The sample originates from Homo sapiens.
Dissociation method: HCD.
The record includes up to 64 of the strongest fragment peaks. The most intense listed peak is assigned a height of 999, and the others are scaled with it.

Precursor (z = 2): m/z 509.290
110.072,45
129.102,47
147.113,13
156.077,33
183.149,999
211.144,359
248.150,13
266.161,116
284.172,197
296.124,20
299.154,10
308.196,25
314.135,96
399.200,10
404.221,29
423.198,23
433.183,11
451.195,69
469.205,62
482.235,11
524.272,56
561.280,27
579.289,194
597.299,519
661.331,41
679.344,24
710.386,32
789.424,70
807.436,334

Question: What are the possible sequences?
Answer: PLPLPTDHK
Reliability: 0.99
Could also be: none in contention

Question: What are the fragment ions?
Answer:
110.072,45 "imm H"
129.102,47 "y1-H2O"
147.113,13 "y1"
156.077,33 "n/a"
183.149,999 "a2"
211.144,359 "b2"
248.150,13 "n/a"
266.161,116 "y2-H2O"
284.172,197 "y2"
296.124,20 "internal PTD-H2O"
299.154,10 "y5++"
308.196,25 "b3"
314.135,96 "internal PTD"
399.200,10 "y3"
404.221,29 "y7++"
423.198,23 "n/a"
433.183,11 "n/a"
451.195,69 "internal PTDH"
469.205,62 "n/a"
482.235,11 "y4-H2O"
524.272,56 "internal PLPTD"
561.280,27 "n/a"
579.289,194 "y5-H2O"
597.299,519 "y5"
661.331,41 "internal PLPTDH"
679.344,24 "n/a"
710.386,32 "y6"
789.424,70 "y7-H2O"
807.436,334 "y7"

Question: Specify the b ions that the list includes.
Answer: b2 and b3.

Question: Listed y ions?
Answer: y1, y2, y3, y5, y6 and y7.

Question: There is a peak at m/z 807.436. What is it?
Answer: For m/z 807.436, the assignment is y7: the last 7 residues (PLPTDHK), charge 1+.

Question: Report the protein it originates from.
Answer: Forkhead box protein S1 (FOXS1, O43638), residues 288 to 296.